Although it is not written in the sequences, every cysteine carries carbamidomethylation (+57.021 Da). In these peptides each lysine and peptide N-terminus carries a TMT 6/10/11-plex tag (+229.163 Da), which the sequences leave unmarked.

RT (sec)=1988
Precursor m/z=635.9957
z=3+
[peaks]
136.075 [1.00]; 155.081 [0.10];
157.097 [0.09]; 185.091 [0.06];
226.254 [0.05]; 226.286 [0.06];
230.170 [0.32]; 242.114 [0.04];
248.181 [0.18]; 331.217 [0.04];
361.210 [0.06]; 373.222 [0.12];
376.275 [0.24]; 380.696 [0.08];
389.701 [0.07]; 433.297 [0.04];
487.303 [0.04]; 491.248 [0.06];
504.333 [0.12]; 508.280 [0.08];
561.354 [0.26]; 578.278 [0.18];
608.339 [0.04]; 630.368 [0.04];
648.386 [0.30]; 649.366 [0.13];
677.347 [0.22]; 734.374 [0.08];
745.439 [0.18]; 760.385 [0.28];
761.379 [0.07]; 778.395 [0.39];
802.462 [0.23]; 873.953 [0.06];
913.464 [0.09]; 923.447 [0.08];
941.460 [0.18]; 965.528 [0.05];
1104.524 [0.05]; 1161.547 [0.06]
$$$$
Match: TCSVTYYGPSGQK
Conf.: almost certain
Alternative assignments: none in contention
Modifications: only the fixed ones; Bond coverage: 12 of 12; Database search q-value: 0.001; Peptide ends: one end was not made by the enzyme; Stretches of unproven order: none
Explained peaks:
136.08,imm. Y
155.08,internal GP
157.10,internal PS-CO
185.09,internal PS
230.17,tag ion
242.11,internal GPS
331.22,b1
373.22,y5^2+
376.28,y1
487.30,y2-NH3
491.25,b2
504.33,y2
561.35,y3
578.28,b3
648.39,y4
677.35,b4
745.44,y5
760.39,b5-H2O
778.40,b5
802.46,y6
913.46,a6
923.45,b6-H2O
941.46,b6
965.53,y7
1104.52,b7
1161.55,b8

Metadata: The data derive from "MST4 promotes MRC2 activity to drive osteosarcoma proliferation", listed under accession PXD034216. Species of origin: Homo sapiens. Experimental condition: strain: SaOS-2; material: osteosarcoma cells; tmt mix: MST4 overexpression and empty vector control, three replicates each. The digestion used trypsin. Spectra from Orbitrap Fusion, fragmentation method HCD.